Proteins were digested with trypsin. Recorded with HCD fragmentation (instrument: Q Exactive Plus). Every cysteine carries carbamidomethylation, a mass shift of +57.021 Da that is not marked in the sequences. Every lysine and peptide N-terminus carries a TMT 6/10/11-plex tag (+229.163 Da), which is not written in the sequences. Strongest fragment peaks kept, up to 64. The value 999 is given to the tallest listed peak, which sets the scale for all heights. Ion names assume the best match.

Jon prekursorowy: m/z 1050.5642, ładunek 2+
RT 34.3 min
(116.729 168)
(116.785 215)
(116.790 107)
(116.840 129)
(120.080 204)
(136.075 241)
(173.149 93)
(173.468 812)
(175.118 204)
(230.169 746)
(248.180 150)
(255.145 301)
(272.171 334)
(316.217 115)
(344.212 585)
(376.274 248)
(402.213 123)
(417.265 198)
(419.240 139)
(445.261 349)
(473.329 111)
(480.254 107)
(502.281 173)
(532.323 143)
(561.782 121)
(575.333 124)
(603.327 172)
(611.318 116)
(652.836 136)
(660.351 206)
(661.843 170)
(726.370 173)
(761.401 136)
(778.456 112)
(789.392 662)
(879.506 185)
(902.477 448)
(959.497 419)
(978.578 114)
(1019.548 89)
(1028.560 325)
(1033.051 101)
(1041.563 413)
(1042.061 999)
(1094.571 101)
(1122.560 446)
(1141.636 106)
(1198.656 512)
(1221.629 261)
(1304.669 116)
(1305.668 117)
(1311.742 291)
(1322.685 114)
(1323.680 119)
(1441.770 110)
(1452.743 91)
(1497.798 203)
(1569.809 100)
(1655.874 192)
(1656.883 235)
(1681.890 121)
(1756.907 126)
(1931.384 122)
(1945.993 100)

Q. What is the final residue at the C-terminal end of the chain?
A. Arginine, i.e. R.

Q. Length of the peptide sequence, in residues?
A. 17 residues long.

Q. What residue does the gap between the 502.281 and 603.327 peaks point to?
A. Observed difference: 101.046. Matching residue: threonine (T). Residue mass: 101.048.

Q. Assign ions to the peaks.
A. 175.118 (y1 +R) | 272.171 (y2 +P) | 419.240 (y3 +F) | 532.323 (y4 +L) | 778.456 (y6 +FV) | 879.506 (y7 +T) | 978.578 (y8 +V) | 1141.636 (y9 +Y) | 1198.656 (y10 +G) | 1311.742 (y11 +I) | 1497.798 (y13 +GE) | 1655.874 (y15 +GT) | 1756.907 (y16 +T) | 344.212 (b1 +N) | 445.261 (b2 +T) | 502.281 (b3 +G) | 603.327 (b4 +T) | 660.351 (b5 +G) | 789.392 (b6 +E) | 902.477 (b7 +I) | 959.497 (b8 +G) | 1122.560 (b9 +Y) | 1221.629 (b10 +V) | 1322.685 (b11 +T) | 1681.890 (b14 +FVL) | 255.145 (y2-NH3) | 402.213 (y3-NH3) | 1304.669 (b11-H2O) | 316.217 (a1) | 417.265 (a2) | 575.333 (a4) | 761.401 (a6) | 1094.571 (a9) | 1041.563 (precursor-H2O 2+) | 1042.061 (precursor-NH3 2+) | 120.080 (Imm-F) | 136.075 (Imm-Y) | 230.169 (tag ion) | 1305.668 (b11-H2O M+1) | 1323.680 (b11 M+1) | 1656.883 (y15 M+1)

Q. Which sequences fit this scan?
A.
* NTGTGEIGYVTFVLFPR [almost certain]